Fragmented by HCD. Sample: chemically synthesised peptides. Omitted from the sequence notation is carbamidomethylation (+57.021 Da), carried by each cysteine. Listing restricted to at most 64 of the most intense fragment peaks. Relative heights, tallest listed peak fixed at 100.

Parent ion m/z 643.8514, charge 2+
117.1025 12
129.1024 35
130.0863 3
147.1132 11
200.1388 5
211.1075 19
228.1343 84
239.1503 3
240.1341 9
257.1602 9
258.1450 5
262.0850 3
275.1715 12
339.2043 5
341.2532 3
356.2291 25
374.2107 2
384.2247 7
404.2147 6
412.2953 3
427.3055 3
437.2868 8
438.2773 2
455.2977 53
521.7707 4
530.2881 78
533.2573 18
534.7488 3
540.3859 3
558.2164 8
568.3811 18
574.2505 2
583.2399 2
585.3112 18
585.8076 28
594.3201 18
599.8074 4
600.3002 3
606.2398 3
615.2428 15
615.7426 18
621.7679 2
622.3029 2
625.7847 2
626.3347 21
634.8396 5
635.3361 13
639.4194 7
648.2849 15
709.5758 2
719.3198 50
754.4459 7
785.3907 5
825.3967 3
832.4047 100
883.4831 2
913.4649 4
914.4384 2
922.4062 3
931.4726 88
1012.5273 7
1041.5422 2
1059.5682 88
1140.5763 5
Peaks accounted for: {"147.1132": "y1 +K", "275.1715": "y2 +Q", "404.2147": "y3 +E", "533.2573": "y4 +E", "648.2849": "y5 +D", "719.3198": "y6 +A", "832.4047": "y7 +I", "931.4726": "y8 +V", "1059.5682": "y9 +K", "530.2881": "y9 2+", "594.3201": "y10 2+ +Q", "228.1343": "b2 +VQ", "356.2291": "b3 +K", "455.2977": "b4 +V", "568.3811": "b5 +I", "639.4194": "b6 +A", "754.4459": "b7 +D", "883.4831": "b8 +E", "1012.5273": "b9 +E", "129.1024": "y1-H2O", "130.0863": "y1-NH3", "257.1602": "y2-H2O", "258.1450": "y2-NH3", "913.4649": "y8-H2O", "914.4384": "y8-NH3", "521.7707": "y9-NH3 2+", "585.3112": "y10-H2O 2+", "585.8076": "y10-NH3 2+", "211.1075": "b2-NH3", "339.2043": "b3-NH3", "437.2868": "b4-H2O", "200.1388": "a2", "427.3055": "a4", "540.3859": "a5", "634.8396": "precursor-H2O 2+", "635.3361": "precursor-NH3 2+", "341.2532": "int. KVI", "412.2953": "int. KVIA"}
Top hit: VQKVIADEEQK
Posterior probability: 0.99
Other possibilities: none
Molecular formula: C55H95N15O20 | Theoretical neutral mass: 1285.6878 Da | Precursor error: +0.4 ppm | Backbone bonds with an ion: 10 of 10 | Neutral mass: 1285.688 Da | Order not shown by the fragments: none